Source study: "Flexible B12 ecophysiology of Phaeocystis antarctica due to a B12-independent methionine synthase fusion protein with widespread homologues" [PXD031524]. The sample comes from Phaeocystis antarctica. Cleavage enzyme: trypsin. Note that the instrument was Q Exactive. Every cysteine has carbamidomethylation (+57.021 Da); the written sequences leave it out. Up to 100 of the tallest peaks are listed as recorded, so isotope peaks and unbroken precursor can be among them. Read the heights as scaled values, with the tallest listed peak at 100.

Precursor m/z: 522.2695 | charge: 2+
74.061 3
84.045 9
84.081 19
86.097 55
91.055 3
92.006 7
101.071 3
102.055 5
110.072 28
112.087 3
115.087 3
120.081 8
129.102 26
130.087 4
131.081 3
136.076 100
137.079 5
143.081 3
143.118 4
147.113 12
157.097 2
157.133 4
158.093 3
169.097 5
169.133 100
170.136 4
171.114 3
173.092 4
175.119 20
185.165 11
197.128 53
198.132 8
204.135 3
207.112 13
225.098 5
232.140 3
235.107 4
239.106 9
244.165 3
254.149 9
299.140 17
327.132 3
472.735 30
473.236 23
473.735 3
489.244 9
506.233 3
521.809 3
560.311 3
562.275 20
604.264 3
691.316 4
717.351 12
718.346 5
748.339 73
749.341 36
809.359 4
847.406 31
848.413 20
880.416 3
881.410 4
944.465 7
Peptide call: VPVGEGCLGR (prob. 99%)
Modifications: only the fixed ones
Precursor mass error: +1.4 ppm
Explained intensity: 63%
Cleavages seen: 7 of 9
From protein: ATP synthase subunit beta (PANT1444_LOCUS20575, A0A7S0I4T9)
Position in protein: 102-111
Fragment matches: 175.119 is y1, 232.140 is y2, 562.275 is y5, 691.316 is y6, 748.339 is y7, 847.406 is y8, 944.465 is y9, 472.735 is y9²⁺, 197.128 is b2, 158.093 is y1-NH3, 169.133 is a2, 129.102 is int(VG-CO), 143.118 is int(LG-CO), 157.097 is int(VG), 171.114 is int(LG), 254.149 is int(PVG), 84.045 is Imm-E-H2O, 86.097 is Imm-L/I, 102.055 is Imm-E, 112.087 is Imm-R-NH3, 170.136 is a2 M+1, 198.132 is b2 M+1, 473.236 is y9²⁺ M+1, 473.735 is y9²⁺ M+2, 749.341 is y7 M+1, 848.413 is y8 M+1